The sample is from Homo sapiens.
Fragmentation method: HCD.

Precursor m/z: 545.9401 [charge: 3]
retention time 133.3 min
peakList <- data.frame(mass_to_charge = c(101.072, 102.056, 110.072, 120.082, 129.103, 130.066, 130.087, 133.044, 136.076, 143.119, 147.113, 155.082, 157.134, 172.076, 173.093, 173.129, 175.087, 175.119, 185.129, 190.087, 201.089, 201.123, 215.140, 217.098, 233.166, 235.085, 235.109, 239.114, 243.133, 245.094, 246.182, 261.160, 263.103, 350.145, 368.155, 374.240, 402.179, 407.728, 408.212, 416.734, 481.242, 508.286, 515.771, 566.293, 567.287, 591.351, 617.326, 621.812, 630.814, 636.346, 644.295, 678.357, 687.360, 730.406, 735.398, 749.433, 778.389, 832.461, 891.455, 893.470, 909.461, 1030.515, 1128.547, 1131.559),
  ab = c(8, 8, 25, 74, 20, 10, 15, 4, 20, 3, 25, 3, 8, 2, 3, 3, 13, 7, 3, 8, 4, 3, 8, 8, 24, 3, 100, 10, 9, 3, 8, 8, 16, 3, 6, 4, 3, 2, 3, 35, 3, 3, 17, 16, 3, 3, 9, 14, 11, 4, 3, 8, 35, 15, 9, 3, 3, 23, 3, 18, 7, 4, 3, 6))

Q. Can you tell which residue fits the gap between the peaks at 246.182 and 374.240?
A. gap=128.058; residue=glutamine (Q); residue mass=128.059

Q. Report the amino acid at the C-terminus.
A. It is lysine (K).

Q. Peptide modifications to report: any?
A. No reportable modification.

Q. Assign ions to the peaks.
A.
147.113  y1+
246.182  y2+
374.240  y3+
617.326  y5+
730.406  y6+
893.470  y7+
515.771  y8++
566.293  y9++
630.814  y10++
687.360  y11++
263.103  b2+
129.103  y1-H2O+
130.087  y1-NH3+
621.812  y10-H2O++
678.357  y11-H2O++
245.094  b2-H2O+
235.109  a2+
215.140  int. IE-CO
233.166  int. FI-CO
239.114  int. TH
243.133  int. IE
261.160  int. FI
350.145  int. ETH-H2O
368.155  int. ETH
402.179  int. THY
481.242  int. IETH
101.072  Q immonium
102.056  E immonium
110.072  H immonium
120.082  F immonium
136.076  Y immonium

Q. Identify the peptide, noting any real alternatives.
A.
1. DFIETHYLNEQVK - 0.99